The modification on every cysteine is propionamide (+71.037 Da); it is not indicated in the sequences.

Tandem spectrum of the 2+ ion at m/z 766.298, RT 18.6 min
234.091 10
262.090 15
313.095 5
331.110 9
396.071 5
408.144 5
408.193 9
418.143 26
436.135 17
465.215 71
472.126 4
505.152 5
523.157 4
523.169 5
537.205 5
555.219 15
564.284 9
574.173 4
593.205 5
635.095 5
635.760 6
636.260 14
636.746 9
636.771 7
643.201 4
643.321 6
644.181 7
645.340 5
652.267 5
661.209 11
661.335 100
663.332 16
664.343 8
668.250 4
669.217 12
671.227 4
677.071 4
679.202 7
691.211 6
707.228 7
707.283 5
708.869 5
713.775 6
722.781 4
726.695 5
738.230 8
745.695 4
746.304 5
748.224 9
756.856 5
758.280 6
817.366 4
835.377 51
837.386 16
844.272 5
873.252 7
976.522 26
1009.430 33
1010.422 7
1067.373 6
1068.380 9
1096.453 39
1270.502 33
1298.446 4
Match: SCCSCCPVGCSK (99%)
Mods: only the fixed ones
Chemical formula: C57H98N18O21S5
Calculated mass: 1530.5757 Da
Explained intensity: 57%
Backbone bonds with an ion: 10 of 11
Protein: Metallothionein-1F (MT1F, P04733)
Location: 32-43
Organism: Homo sapiens
Order not fixed by the main ion series: S11-K12
Peak assignments:
| m/z | ion |
|---|---|
| 661.335 | y6 |
| 465.215 | y4 |
| 835.377 | y7 |
| 1096.453 | y9 |
| 1009.430 | y8 |
| 1270.502 | y10 |
| 436.135 | b3 |
| 262.090 | b2 |
| 234.091 | a2 |
| 564.284 | y5 |
| 408.193 | y3 |
| 679.202 | b5-H2O |
| 713.775 | y11-H2O^2 |
| 643.321 | y6-H2O |
| 1067.373 | b8 |
| 635.760 | y10^2 |
| 523.169 | b4 |
| 408.144 | a3 |
| 505.152 | b4-H2O |
| 722.781 | y11^2 |
| 1298.446 | b10 |
| 817.366 | y7-H2O |

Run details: organism=Homo sapiens. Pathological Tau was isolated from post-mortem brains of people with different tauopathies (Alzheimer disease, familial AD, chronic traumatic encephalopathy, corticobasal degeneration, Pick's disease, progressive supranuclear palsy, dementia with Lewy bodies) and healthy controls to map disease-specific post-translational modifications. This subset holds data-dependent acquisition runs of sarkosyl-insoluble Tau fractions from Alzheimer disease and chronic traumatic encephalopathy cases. Experimental condition: material: cerebral cortex; clinical group: chronic traumatic encephalopathy; extract: sarkosyl-insoluble fraction. Enzyme used for proteolysis: trypsin. Note that the instrument was timsTOF Pro.